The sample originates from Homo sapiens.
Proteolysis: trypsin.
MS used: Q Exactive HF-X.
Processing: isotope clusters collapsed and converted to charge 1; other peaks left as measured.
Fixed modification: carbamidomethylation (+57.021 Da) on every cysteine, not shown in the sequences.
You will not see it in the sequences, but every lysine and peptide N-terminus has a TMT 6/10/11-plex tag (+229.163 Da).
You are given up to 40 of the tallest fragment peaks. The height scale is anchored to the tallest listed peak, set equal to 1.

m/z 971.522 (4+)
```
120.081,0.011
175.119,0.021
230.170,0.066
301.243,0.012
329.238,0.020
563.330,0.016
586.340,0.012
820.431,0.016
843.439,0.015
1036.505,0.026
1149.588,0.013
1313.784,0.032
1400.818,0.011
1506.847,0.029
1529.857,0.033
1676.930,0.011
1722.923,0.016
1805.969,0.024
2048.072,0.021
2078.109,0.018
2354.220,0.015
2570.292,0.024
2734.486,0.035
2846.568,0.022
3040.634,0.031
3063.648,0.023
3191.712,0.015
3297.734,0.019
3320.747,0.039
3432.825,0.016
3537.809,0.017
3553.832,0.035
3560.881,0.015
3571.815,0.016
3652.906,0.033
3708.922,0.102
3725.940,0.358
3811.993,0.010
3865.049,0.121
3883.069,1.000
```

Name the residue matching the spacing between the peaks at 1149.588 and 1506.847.
The peaks are 357.259 apart, matching lysine (K) with a TMT 6/10/11-plex tag with residue mass 357.258.

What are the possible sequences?
VQEQELKSEFEQNLSEKLSEQELQFR, probability 99%

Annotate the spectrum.
3883.07 is p; 230.17 is cleaved tag; 3320.75 is b(22); 2734.49 is b(17); 1529.86 is b(9); 1313.78 is b(7); 3040.63 is y(21); 1506.85 is y(10); 1036.51 is y(8); 2570.29 is y(19); 1805.97 is b(11); 3063.65 is b(20); 175.12 is y(1); 2048.07 is b(13); 329.24 is b(1); 3297.73 is y(23); 2078.11 is y(15); 3537.81 is y(25)-NH3; 563.33 is y(4); 1722.92 is y(12); 820.43 is y(6); 3191.71 is b(21); 843.44 is b(5); 2354.22 is y(17); 1149.59 is y(9); 301.24 is a(1); 586.34 is b(3); 120.08 is immonium F; 1676.93 is b(10); 1400.82 is b(8)